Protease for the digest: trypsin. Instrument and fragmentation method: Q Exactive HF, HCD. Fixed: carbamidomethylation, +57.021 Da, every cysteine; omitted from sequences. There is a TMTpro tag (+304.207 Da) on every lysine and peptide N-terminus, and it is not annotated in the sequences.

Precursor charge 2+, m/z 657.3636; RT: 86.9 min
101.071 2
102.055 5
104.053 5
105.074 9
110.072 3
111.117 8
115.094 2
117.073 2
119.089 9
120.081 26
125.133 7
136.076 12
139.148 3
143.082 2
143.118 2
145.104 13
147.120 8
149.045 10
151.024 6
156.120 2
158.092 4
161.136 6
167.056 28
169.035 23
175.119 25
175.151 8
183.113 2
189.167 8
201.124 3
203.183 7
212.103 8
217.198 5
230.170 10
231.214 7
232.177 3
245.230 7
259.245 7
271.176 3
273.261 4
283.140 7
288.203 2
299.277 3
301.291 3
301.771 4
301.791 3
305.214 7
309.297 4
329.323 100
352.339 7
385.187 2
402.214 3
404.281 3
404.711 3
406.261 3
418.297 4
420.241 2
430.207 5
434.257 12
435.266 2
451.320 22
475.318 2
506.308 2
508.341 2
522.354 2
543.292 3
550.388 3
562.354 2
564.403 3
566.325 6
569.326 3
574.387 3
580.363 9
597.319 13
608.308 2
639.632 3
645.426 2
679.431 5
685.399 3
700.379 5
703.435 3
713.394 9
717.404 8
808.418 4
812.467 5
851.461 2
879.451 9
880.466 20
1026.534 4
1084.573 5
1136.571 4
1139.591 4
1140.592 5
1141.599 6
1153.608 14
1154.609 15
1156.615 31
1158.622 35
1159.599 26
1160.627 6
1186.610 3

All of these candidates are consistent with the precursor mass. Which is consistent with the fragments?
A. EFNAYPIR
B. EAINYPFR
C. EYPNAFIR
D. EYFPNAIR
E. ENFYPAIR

Select C (EYPNAFIR).

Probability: 99%
Matched peaks: imm(F) (120.081); y1 (175.119); y7 (880.466); b2 (597.319); imm(Y) (136.076); b1 (434.257); b5 (879.451); y6 (717.404); cleaved tag (305.214); y6-NH3 (700.379); imm(E) (102.055); y1-NH3 (158.092); b4 (808.418); a1 (406.261); a2 (569.326); y2-NH3 (271.176); a5 (851.461); y4 (506.308); y2 (288.203); y3 (435.266)